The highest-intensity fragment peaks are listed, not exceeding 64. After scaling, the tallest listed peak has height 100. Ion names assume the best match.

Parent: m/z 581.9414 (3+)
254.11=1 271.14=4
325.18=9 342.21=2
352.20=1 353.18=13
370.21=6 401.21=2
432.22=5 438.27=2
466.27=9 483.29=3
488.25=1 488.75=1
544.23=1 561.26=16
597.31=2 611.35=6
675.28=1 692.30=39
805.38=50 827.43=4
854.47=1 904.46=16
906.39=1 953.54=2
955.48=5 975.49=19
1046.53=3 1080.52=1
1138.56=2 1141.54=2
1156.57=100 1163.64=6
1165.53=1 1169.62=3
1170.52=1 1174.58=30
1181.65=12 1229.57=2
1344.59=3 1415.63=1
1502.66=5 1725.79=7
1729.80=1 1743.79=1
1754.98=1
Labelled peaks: 1229.57: y11 | 1344.59: y12 | 1415.63: y13 | 1502.66: y14
Candidate peptides: {"QLSADSAEAHSLNMNR": "probable, 90%"}
Modifications: none
Elemental formula: C69H114N24O27S
Error: +1.0 ppm
Explained intensity: 3%
Cleavages seen: 4 of 15
Protein: Serine/threonine-protein kinase SIK3 (Sik3, Q6P4S6)
Protein positions: 912-927
Protein's organism: Mus musculus
Neutral mass: 1742.802 Da

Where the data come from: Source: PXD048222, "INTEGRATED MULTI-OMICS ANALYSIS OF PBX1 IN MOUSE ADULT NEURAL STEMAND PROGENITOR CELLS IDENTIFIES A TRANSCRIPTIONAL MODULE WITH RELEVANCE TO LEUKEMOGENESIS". Origin (species): Mus musculus. Digestion protease: trypsin. Instrument | timsTOF Pro 2. Note that fragments of known charge are reported as if singly charged.